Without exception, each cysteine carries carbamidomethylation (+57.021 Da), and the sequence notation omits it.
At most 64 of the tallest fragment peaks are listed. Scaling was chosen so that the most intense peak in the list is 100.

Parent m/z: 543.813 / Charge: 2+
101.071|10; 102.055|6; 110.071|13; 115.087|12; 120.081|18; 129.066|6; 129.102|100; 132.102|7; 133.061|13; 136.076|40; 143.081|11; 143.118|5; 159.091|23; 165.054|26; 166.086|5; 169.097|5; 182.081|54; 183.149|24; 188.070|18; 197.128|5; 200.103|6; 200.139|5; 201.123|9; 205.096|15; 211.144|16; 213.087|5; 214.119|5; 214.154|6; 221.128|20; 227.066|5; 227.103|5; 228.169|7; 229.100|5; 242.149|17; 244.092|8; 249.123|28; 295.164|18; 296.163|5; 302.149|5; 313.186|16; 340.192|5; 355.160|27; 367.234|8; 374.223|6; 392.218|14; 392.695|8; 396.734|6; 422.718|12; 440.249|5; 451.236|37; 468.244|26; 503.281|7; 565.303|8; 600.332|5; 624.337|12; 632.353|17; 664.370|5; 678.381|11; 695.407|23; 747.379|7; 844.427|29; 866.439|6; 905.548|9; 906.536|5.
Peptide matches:
1. VKPEQLPIY: 98%
Molecular formula: C52H83N11O14 | Explained intensity: 30% | Residues the ladder does not order: V1-K2, P3-L6
Peaks accounted for: imm. Q 101.07, imm. E 102.06, imm. Y 136.08, y1 182.08, b2-NH3 211.14, b2 228.17, y2 295.16, int(PEQ) 355.16, y3 392.22, b7 2+ 396.73, int(PEQL) 468.24, b5-NH3 565.30, b6-NH3 678.38, b6 695.41, b8 905.55

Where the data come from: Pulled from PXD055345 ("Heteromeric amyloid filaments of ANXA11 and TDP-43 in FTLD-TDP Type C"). In terms of species, the sample is from Homo sapiens. Conditions of this sample: material: prefrontal cortex, sarkosyl-insoluble filament extract; clinical group: FTLD-TDP type C; extract: sarkosyl-insoluble, chymotrypsin digest; fraction: 2. Protease used: chymotrypsin. Mass spectrometer Q Exactive Plus, fragmentation HCD.